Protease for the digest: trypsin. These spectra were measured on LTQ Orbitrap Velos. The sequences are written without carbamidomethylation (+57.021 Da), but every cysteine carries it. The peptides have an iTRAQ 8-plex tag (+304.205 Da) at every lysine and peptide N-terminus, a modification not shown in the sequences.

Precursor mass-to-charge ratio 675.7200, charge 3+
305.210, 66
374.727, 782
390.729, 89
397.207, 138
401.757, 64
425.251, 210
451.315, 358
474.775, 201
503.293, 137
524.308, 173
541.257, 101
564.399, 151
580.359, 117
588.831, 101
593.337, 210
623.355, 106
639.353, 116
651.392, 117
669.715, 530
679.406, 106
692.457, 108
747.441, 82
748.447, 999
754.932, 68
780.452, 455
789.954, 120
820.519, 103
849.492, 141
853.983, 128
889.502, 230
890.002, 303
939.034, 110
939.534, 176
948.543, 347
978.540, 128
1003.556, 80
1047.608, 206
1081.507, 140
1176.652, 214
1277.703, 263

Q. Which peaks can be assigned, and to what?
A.
- tag ion, 305.210
- y(4)++, 374.727
- internal PAVE, 397.207
- y(5)++, 425.251
- y(1), 451.315
- y(2), 580.359
- y(9)++, 623.355
- y(3), 651.392
- parent-H2O+++, 669.715
- b(3), 679.406
- y(4), 748.447
- b(4), 780.452
- y(5), 849.492
- b(6), 948.543
- y(6), 978.540
- b(7), 1047.608
- b(8), 1176.652
- b(9), 1277.703

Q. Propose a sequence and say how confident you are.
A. NLFTPAVETPAEK
Certainty: 0.99

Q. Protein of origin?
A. Cathepsin propeptide inhibitor domain-containing protein (PTTT1_LOCUS478, A0A8J9SWT6), residues 132 to 144.

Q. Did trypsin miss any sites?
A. None were missed.

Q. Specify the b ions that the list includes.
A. b3, b4, b6, b7, b8 and b9.

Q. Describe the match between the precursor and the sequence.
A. The mass error is -1.1 ppm, as the calculated m/z is 675.7207.